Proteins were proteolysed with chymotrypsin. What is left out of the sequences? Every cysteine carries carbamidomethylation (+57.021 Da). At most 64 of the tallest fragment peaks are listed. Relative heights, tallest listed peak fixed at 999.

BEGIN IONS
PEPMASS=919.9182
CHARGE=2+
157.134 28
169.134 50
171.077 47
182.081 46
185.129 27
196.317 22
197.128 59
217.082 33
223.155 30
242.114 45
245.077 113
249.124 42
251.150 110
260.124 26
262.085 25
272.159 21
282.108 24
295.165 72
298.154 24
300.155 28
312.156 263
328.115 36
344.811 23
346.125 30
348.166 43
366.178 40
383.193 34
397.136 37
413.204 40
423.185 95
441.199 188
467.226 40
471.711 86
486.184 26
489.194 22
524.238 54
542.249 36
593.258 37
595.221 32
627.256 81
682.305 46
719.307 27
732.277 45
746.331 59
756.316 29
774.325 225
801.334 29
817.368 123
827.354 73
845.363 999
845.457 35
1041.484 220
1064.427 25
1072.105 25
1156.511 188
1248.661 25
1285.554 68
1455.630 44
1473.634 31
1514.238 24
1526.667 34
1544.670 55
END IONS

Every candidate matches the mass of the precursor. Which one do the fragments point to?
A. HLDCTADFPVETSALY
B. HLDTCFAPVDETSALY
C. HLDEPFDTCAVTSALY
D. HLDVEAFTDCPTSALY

HLDTCFAPVDETSALY (B). Matched b and y ions: 9 for A, 14 for B, 7 for C and 7 for D.

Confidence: 0.99
What each peak is: 845.363 is b7 | 312.156 is internal-PVD | 774.325 is b6 | 1041.484 is b9 | 1156.511 is b10 | 441.199 is internal-PVDE | 817.368 is a7 | 245.077 is internal-DE | 251.150 is b2 | 471.711 is b8(2+) | 627.256 is b5 | 827.354 is b7-H2O | 295.165 is y2 | 1285.554 is b11 | 197.128 is internal-PV | 746.331 is a6 | 1544.670 is b14 | 169.134 is internal-PV-CO | 182.081 is y1 | 242.114 is internal-TSA-H2O | 1455.630 is b13-H2O | 348.166 is b3-H2O | 467.226 is b4 | 366.178 is b3 | 542.249 is internal-PVDET | 328.115 is internal-DET-H2O | 383.193 is internal-APVD | 1526.667 is b14-H2O | 217.082 is internal-DT | 1473.634 is b13 | 223.155 is a2 | 346.125 is internal-DET | 756.316 is b6-H2O | 157.134 is internal-AL-CO | 185.129 is internal-AL | 260.124 is internal-TSA | 262.085 is internal-TC | 272.159 is internal-SAL